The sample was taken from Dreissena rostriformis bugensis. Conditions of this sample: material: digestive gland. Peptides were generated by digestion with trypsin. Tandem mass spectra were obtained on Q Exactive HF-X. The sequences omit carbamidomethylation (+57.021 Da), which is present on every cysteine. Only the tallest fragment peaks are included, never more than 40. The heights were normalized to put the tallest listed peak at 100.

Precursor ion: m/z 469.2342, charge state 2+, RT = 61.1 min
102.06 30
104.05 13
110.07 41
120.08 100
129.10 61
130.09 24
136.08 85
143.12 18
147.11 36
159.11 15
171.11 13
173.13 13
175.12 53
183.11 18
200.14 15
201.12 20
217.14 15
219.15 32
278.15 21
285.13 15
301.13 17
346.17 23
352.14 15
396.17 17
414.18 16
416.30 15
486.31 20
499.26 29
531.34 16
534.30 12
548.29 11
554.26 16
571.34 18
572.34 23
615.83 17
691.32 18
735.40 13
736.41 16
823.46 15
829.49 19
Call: FVHFEMK, probability 95%
Molecular formula: C45H64N10O10S | Calculated mass: 936.4528 Da | Precursor error: +1.2 ppm | Intensity explained: 45% | Bond coverage: 4 of 6 | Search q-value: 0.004 | Neutral mass: 936.454 Da
Peak assignments:
imm. F: 120.08
y(1)-H2O: 129.10
imm. H: 110.07
y(1): 147.11
a(2): 219.15
imm. E: 102.06
y(1)-NH3: 130.09
y(5)^2+: 346.17
y(2): 278.15
y(5): 691.32
internal HFE-H2O: 396.17
y(4): 554.26
internal HFE: 414.18
imm. M: 104.05